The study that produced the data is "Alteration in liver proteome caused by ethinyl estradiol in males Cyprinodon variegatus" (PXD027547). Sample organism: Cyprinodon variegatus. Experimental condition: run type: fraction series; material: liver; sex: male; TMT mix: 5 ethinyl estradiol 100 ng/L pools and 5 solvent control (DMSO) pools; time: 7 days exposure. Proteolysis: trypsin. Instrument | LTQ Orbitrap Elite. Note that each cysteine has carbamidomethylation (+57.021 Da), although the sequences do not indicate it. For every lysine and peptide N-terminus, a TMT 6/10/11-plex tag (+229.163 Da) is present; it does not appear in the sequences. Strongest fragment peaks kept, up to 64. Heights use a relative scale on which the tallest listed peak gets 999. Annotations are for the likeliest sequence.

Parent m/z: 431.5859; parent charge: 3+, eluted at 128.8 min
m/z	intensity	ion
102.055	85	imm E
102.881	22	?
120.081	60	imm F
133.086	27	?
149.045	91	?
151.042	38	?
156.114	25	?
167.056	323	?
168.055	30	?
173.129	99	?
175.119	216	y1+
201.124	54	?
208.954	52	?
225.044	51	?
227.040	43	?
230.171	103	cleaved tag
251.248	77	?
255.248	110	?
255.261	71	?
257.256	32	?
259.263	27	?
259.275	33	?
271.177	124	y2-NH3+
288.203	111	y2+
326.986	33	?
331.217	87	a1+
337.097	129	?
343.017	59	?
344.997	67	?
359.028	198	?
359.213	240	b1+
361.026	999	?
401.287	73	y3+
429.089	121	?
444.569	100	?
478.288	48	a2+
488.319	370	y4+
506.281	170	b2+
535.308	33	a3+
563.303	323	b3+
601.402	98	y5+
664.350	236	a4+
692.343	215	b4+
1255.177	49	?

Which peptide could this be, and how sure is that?
EFGELSIIR 0.99

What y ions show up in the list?
y1, y2, y3, y4 and y5.

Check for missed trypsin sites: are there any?
No.

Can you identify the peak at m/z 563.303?
The peak at m/z 563.303 is the ion b3+, which here means the first 3 residues (EFG), charge 1+.

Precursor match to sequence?
The expected m/z is 431.5852, making the error +1.5 ppm.